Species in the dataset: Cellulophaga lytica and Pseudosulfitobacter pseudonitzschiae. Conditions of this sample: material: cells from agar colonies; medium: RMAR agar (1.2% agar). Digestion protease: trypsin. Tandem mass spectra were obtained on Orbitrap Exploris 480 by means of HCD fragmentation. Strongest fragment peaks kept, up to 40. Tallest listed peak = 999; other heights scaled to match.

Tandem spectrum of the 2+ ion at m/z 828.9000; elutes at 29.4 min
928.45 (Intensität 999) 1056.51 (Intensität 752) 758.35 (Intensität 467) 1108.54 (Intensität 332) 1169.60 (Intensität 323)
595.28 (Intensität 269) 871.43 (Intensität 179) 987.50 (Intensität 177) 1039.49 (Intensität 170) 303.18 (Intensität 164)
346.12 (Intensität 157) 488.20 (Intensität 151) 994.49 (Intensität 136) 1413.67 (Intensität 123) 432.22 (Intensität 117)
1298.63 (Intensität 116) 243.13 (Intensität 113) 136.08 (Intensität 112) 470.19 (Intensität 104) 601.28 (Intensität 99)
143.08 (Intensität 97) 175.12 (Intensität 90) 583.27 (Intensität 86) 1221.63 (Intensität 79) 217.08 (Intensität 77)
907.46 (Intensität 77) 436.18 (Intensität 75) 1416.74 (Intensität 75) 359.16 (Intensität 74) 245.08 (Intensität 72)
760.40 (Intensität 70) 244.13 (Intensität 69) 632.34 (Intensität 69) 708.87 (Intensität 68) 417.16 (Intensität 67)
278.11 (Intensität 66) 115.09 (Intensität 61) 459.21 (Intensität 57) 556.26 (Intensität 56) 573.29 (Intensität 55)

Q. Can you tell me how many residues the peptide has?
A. It has 14 residues.

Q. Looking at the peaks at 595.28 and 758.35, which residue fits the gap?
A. The interval measures 163.07 and matches tyrosine (Y), residue mass 163.06.

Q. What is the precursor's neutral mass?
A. 1655.785 Da, calculated as (m/z − 1.00728) × 2.

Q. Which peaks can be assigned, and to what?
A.
175.12	y1
303.18	y2
432.22	y3
595.28	y4
758.35	y5
871.43	y6
928.45	y7
1056.51	y8
1169.60	y9
1298.63	y10
1413.67	y11
143.08	b2
244.13	b3
359.16	b4
488.20	b5
601.28	b6
1039.49	y8-NH3
470.19	b5-H2O
583.27	b6-H2O
115.09	a2
573.29	a6
217.08	int TD
243.13	int EL
245.08	int DE
346.12	int TDE
417.16	int ATDE
459.21	int TDEL
136.08	imm(Y)

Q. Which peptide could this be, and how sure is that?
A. AATDELQGLYYEQR
ID confidence: 99%

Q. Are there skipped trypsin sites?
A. No site was missed.